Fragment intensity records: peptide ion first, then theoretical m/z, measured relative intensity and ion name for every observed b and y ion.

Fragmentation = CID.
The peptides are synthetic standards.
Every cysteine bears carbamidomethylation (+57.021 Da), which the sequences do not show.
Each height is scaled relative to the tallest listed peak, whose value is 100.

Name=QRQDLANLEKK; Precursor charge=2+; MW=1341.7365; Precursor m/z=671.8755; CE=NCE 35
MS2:
mz 1214.6852 intensity 5.0 = y10,
mz 1196.6382 intensity 7.0 = b10,
mz 1068.5432 intensity 6.0 = b9,
mz 939.5007 intensity 1.0 = b8,
mz 930.5255 intensity 15.0 = y8,
mz 815.4985 intensity 3.0 = y7,
mz 712.3737 intensity 18.0 = b6,
mz 702.4145 intensity 1.0 = y6,
mz 641.3365 intensity 100.0 = b5,
mz 631.3774 intensity 4.0 = y5,
mz 607.8462 intensity 25.0 = y10(2+),
mz 598.8228 intensity 33.0 = b10(2+),
mz 534.7753 intensity 6.0 = b9(2+),
mz 517.3344 intensity 2.0 = y4,
mz 470.2540 intensity 1.0 = b8(2+),
mz 275.2078 intensity 5.0 = y2
//

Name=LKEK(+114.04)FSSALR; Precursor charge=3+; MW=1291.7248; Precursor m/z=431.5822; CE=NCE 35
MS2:
mz 847.4672 intensity 2.0 = b6,
mz 760.4352 intensity 13.0 = b5,
mz 680.3726 intensity 27.0 = y6,
mz 613.3668 intensity 23.0 = b4,
mz 590.3276 intensity 39.0 = y9(2+),
mz 559.8138 intensity 2.0 = b9(2+),
mz 533.3042 intensity 100.0 = y5,
mz 526.2802 intensity 17.0 = y8(2+),
mz 503.2718 intensity 8.0 = b8(2+),
mz 467.7533 intensity 16.0 = b7(2+),
mz 461.7589 intensity 5.0 = y7(2+),
mz 446.2722 intensity 82.0 = y4,
mz 424.2372 intensity 37.0 = b6(2+),
mz 380.7213 intensity 78.0 = b5(2+),
mz 371.2289 intensity 10.0 = b3,
mz 359.2401 intensity 34.0 = y3,
mz 340.6899 intensity 15.0 = y6(2+),
mz 307.1870 intensity 44.0 = b4(2+),
mz 288.2030 intensity 17.0 = y2,
mz 267.1557 intensity 14.0 = y5(2+),
mz 242.1863 intensity 15.0 = b2,
mz 223.6397 intensity 4.0 = y4(2+),
mz 175.1190 intensity 6.0 = y1
//

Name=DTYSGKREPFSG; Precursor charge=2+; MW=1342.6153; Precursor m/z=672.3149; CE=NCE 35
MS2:
mz 1127.5480 intensity 4.0 = y10,
mz 964.4847 intensity 25.0 = y9,
mz 937.4374 intensity 22.0 = b8,
mz 877.4526 intensity 21.0 = y8,
mz 820.4312 intensity 6.0 = y7,
mz 808.3948 intensity 7.0 = b7,
mz 692.3362 intensity 16.0 = y6,
mz 634.7990 intensity 6.0 = b11(2+),
mz 614.8015 intensity 100.0 = y11(2+),
mz 591.2829 intensity 10.0 = b10(2+),
mz 564.2776 intensity 36.0 = y10(2+),
mz 536.2351 intensity 1.0 = y5,
mz 524.1987 intensity 1.0 = b5,
mz 517.7487 intensity 3.0 = b9(2+),
mz 482.7460 intensity 10.0 = y9(2+),
mz 469.2223 intensity 2.0 = b8(2+),
mz 467.1772 intensity 3.0 = b4,
mz 439.2299 intensity 3.0 = y8(2+),
mz 407.1925 intensity 8.0 = y4,
mz 380.1452 intensity 2.0 = b3,
mz 310.1397 intensity 2.0 = y3,
mz 217.0819 intensity 5.0 = b2
//

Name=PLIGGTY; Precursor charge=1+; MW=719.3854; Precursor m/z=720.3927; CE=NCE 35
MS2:
mz 623.3399 intensity 10.0 = y6,
mz 539.3188 intensity 100.0 = b6,
mz 510.2558 intensity 80.0 = y5,
mz 438.2711 intensity 21.4 = b5,
mz 397.1718 intensity 10.0 = y4,
mz 381.2496 intensity 24.3 = b4,
mz 340.1503 intensity 7.1 = y3,
mz 324.2282 intensity 35.7 = b3,
mz 283.1288 intensity 10.0 = y2,
mz 211.1441 intensity 18.6 = b2
//

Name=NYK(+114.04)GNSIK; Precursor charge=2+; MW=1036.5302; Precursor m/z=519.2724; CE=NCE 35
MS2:
mz 923.4945 intensity 7.0 = y7,
mz 891.4319 intensity 9.0 = b7,
mz 778.3478 intensity 13.0 = b6,
mz 760.4312 intensity 59.0 = y6,
mz 577.2729 intensity 6.0 = b4,
mz 518.2933 intensity 3.0 = y5,
mz 462.2509 intensity 100.0 = y7(2+),
mz 461.2718 intensity 42.0 = y4,
mz 446.2196 intensity 15.0 = b7(2+),
mz 389.6776 intensity 26.0 = b6(2+),
mz 380.7192 intensity 16.0 = y6(2+),
mz 347.2289 intensity 10.0 = y3,
mz 346.1616 intensity 1.0 = b5(2+),
mz 278.1135 intensity 11.0 = b2,
mz 260.1969 intensity 12.0 = y2,
mz 231.1396 intensity 2.0 = y4(2+)
//

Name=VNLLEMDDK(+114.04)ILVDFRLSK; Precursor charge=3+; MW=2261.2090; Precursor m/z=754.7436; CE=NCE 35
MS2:
mz 1285.6456 intensity 3.0 = b10,
mz 1172.5616 intensity 2.0 = b9,
mz 1090.6619 intensity 5.0 = y9,
mz 1082.0775 intensity 11.0 = y17(2+),
mz 1058.5590 intensity 8.0 = b17(2+),
mz 1025.0560 intensity 52.0 = y16(2+),
mz 1015.0430 intensity 3.0 = b16(2+),
mz 977.5778 intensity 12.0 = y8,
mz 968.5140 intensity 100.0 = y15(2+),
mz 958.5009 intensity 3.0 = b15(2+),
mz 930.4237 intensity 6.0 = b8,
mz 911.9720 intensity 97.0 = y14(2+),
mz 880.4504 intensity 2.0 = b14(2+),
mz 864.4938 intensity 15.0 = y7,
mz 847.4507 intensity 56.0 = y13(2+),
mz 815.3968 intensity 4.0 = b7,
mz 806.9162 intensity 5.0 = b13(2+),
mz 781.9305 intensity 31.0 = y12(2+),
mz 765.4254 intensity 15.0 = y6,
mz 724.4170 intensity 20.0 = y11(2+),
mz 700.3698 intensity 8.0 = b6,
mz 699.8685 intensity 7.0 = b11(2+),
mz 666.9036 intensity 15.0 = y10(2+),
mz 650.3984 intensity 28.0 = y5,
mz 643.3265 intensity 4.0 = b10(2+),
mz 586.7844 intensity 4.0 = b9(2+),
mz 569.3293 intensity 8.0 = b5,
mz 545.8346 intensity 4.0 = y9(2+),
mz 503.3300 intensity 5.0 = y4,
mz 489.2926 intensity 7.0 = y8(2+),
mz 440.2867 intensity 9.0 = b4,
mz 432.7505 intensity 4.0 = y7(2+),
mz 383.2163 intensity 2.0 = y6(2+),
mz 347.2289 intensity 2.0 = y3,
mz 327.2027 intensity 26.0 = b3,
mz 325.7029 intensity 5.0 = y5(2+),
mz 214.1186 intensity 4.0 = b2
//

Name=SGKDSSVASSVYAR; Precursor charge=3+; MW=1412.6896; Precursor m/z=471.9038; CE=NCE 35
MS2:
mz 819.3843 intensity 2.3 = b9,
mz 753.3890 intensity 7.0 = y7,
mz 732.3522 intensity 14.0 = b8,
mz 682.3519 intensity 20.9 = y6,
mz 661.3151 intensity 25.6 = b7,
mz 620.2962 intensity 4.7 = b13(2+),
mz 595.3198 intensity 23.3 = y5,
mz 584.7776 intensity 16.3 = b12(2+),
mz 562.2467 intensity 7.0 = b6,
mz 508.2878 intensity 37.2 = y4,
mz 503.2460 intensity 23.3 = b11(2+),
mz 453.7118 intensity 23.3 = b10(2+),
mz 426.7323 intensity 2.3 = y8(2+),
mz 410.1958 intensity 44.2 = b9(2+),
mz 409.2194 intensity 100.0 = y3,
mz 377.1981 intensity 9.3 = y7(2+),
mz 366.6798 intensity 20.9 = b8(2+),
mz 341.6796 intensity 18.6 = y6(2+),
mz 331.1612 intensity 7.0 = b7(2+),
mz 298.1635 intensity 4.7 = y5(2+),
mz 273.1557 intensity 2.3 = b3,
mz 246.1561 intensity 7.0 = y2,
mz 175.1190 intensity 2.3 = y1
//

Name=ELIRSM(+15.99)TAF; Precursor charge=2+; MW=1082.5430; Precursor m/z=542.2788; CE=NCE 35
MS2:
mz 918.4713 intensity 61.0 = b8,
mz 847.4342 intensity 20.3 = b7,
mz 841.4236 intensity 18.6 = y7,
mz 746.3865 intensity 18.6 = b6,
mz 728.3396 intensity 47.5 = y6,
mz 599.3511 intensity 5.1 = b5,
mz 572.2385 intensity 10.2 = y5,
mz 512.3191 intensity 16.9 = b4,
mz 485.2065 intensity 5.1 = y4,
mz 477.7575 intensity 3.4 = y8(2+),
mz 459.7393 intensity 100.0 = b8(2+),
mz 424.2207 intensity 15.3 = b7(2+),
mz 421.2155 intensity 3.4 = y7(2+),
mz 364.6734 intensity 1.7 = y6(2+),
mz 356.2180 intensity 6.8 = b3,
mz 338.1711 intensity 22.0 = y3,
mz 243.1339 intensity 10.2 = b2,
mz 237.1234 intensity 22.0 = y2,
mz 166.0863 intensity 37.3 = y1
//

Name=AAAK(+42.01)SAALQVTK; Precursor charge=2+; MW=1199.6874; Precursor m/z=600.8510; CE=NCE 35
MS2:
mz 1058.6205 intensity 4.0 = y10,
mz 1054.5891 intensity 11.0 = b11,
mz 987.5833 intensity 9.0 = y9,
mz 953.5414 intensity 20.0 = b10,
mz 854.4730 intensity 10.0 = b9,
mz 817.4778 intensity 100.0 = y8,
mz 730.4457 intensity 48.0 = y7,
mz 726.4145 intensity 13.0 = b8,
mz 659.4086 intensity 43.0 = y6,
mz 613.3304 intensity 7.0 = b7,
mz 588.3715 intensity 22.0 = y5,
mz 565.3324 intensity 8.0 = y11(2+),
mz 542.2933 intensity 18.0 = b6,
mz 529.8138 intensity 75.0 = y10(2+),
mz 494.2953 intensity 29.0 = y9(2+),
mz 475.2875 intensity 23.0 = y4,
mz 471.2562 intensity 17.0 = b5,
mz 384.2242 intensity 25.0 = b4,
mz 347.2289 intensity 15.0 = y3,
mz 248.1605 intensity 9.0 = y2,
mz 214.1186 intensity 5.0 = b3
//

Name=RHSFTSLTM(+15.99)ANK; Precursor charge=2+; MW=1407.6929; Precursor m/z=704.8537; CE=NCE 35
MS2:
mz 1262.5946 intensity 25.0 = b11,
mz 1252.5990 intensity 25.0 = y11,
mz 1148.5518 intensity 50.0 = b10,
mz 1077.5146 intensity 50.0 = b9,
mz 930.4792 intensity 50.0 = b8,
mz 829.4315 intensity 100.0 = b7,
mz 631.8010 intensity 100.0 = b11(2+),
mz 629.3154 intensity 25.0 = b5,
mz 580.2759 intensity 50.0 = y5,
mz 574.7795 intensity 50.0 = b10(2+),
mz 539.2609 intensity 25.0 = b9(2+)
//

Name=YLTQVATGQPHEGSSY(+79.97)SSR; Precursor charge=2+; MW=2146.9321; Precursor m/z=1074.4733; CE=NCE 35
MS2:
mz 1799.7637 intensity 2.0 = b16,
mz 1642.6857 intensity 5.0 = y15,
mz 1556.7340 intensity 1.0 = b15,
mz 1543.6173 intensity 20.0 = y14,
mz 1472.5802 intensity 21.0 = y13,
mz 1469.7019 intensity 2.0 = b14,
mz 1382.6699 intensity 5.0 = b13,
mz 1371.5325 intensity 27.0 = y12,
mz 1325.6484 intensity 14.0 = b12,
mz 1196.6058 intensity 8.0 = b11,
mz 1186.4525 intensity 100.0 = y10,
mz 1089.3997 intensity 10.0 = y9,
mz 1059.5470 intensity 2.0 = b10,
mz 992.9417 intensity 2.0 = y18(2+),
mz 987.4175 intensity 2.0 = b18(2+),
mz 962.4942 intensity 15.0 = b9,
mz 952.3408 intensity 7.0 = y8,
mz 936.3996 intensity 20.0 = y17(2+),
mz 900.3854 intensity 2.0 = b16(2+),
mz 834.4356 intensity 5.0 = b8,
mz 823.2982 intensity 27.0 = y7,
mz 821.8465 intensity 4.0 = y15(2+),
mz 778.8706 intensity 3.0 = b15(2+),
mz 777.4141 intensity 3.0 = b7,
mz 772.3123 intensity 7.0 = y14(2+),
mz 766.2767 intensity 3.0 = y6,
mz 736.7937 intensity 2.0 = y13(2+),
mz 686.2699 intensity 2.0 = y12(2+),
mz 679.2447 intensity 3.0 = y5,
mz 676.3665 intensity 4.0 = b6,
mz 605.3293 intensity 3.0 = b5,
mz 593.7299 intensity 2.0 = y10(2+),
mz 592.2126 intensity 2.0 = y4,
mz 506.2609 intensity 2.0 = b4
//

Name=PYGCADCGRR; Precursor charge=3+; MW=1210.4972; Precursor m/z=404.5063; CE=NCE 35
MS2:
mz 664.2396 intensity 16.0 = b6,
mz 557.7295 intensity 68.0 = y9(2+),
mz 549.2126 intensity 5.0 = b5,
mz 548.2722 intensity 7.0 = y4,
mz 478.1755 intensity 2.0 = b4,
mz 476.1978 intensity 100.0 = y8(2+),
mz 447.6871 intensity 3.0 = y7(2+),
mz 388.2415 intensity 2.0 = y3,
mz 367.6718 intensity 4.0 = y6(2+),
mz 332.1532 intensity 3.0 = y5(2+),
mz 318.1448 intensity 2.0 = b3,
mz 274.6397 intensity 80.0 = y4(2+),
mz 261.1234 intensity 7.0 = b2,
mz 175.1190 intensity 2.0 = y1
//

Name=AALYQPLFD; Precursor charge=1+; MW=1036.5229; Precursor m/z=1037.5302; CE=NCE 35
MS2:
mz 904.4927 intensity 96.0 = b8,
mz 895.4560 intensity 5.0 = y7,
mz 782.3719 intensity 7.0 = y6,
mz 757.4243 intensity 24.0 = b7,
mz 644.3402 intensity 4.0 = b6,
mz 619.3086 intensity 14.0 = y5,
mz 547.2875 intensity 23.0 = b5,
mz 491.2500 intensity 100.0 = y4,
mz 419.2289 intensity 3.0 = b4,
mz 394.1973 intensity 1.0 = y3
//

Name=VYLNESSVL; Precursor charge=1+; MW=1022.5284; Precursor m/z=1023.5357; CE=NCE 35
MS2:
mz 892.4411 intensity 100.0 = b8,
mz 793.3727 intensity 17.0 = b7,
mz 761.4039 intensity 10.0 = y7,
mz 706.3406 intensity 8.0 = b6,
mz 648.3199 intensity 4.0 = y6,
mz 619.3086 intensity 13.0 = b5,
mz 534.2770 intensity 2.0 = y5,
mz 490.2660 intensity 2.0 = b4
//